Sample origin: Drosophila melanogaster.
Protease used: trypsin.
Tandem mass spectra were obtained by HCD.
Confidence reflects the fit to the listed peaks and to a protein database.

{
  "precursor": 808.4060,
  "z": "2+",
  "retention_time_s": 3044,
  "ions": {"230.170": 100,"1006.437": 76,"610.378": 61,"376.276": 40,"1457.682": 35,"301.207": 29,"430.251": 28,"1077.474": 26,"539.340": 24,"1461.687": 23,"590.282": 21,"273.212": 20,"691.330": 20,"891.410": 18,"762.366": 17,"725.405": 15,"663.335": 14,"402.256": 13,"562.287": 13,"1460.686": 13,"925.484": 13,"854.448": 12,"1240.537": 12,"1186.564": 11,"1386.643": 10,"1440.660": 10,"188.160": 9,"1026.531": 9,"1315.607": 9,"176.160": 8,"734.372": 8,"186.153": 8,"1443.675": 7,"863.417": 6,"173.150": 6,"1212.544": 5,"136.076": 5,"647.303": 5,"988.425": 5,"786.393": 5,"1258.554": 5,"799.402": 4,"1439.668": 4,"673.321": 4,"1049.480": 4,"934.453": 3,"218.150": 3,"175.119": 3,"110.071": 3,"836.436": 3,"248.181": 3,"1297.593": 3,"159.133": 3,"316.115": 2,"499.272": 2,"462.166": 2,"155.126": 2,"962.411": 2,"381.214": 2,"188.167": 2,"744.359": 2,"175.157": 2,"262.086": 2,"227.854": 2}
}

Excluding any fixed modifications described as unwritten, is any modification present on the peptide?
Yes. Present: a TMT 6/10/11-plex tag on the N-terminus, carbamidomethylation on C3 and a TMT 6/10/11-plex tag on K10.

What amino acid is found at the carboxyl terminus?
K, lysine.

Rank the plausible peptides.
- [TMT6plex]-AEC[Carbamidomethyl]TAEDAYK[TMT6plex] | 0.99

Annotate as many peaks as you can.
376.276: y1
539.340: y2
610.378: y3
725.405: y4
854.448: y5
925.484: y6
1026.531: y7
1186.564: y8
1315.607: y9
301.207: b1
430.251: b2
590.282: b3
691.330: b4
762.366: b5
891.410: b6
1006.437: b7
1077.474: b8
1240.537: b9
836.436: y5-18
1297.593: y9-18
673.321: b4-18
744.359: b5-18
988.425: b7-18
273.212: a1
402.256: a2
562.287: a3
663.335: a4
734.372: a5
863.417: a6
1049.480: a8
1212.544: a9
799.402: prec-18^2+
262.086: internal C[Carbamidomethyl]T
316.115: internal AED
462.166: internal EC[Carbamidomethyl]TA
136.076: immonium Y
230.170: intact tag

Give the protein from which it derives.
Malic enzyme (Men-b, E1JIZ4), residues 453 to 462.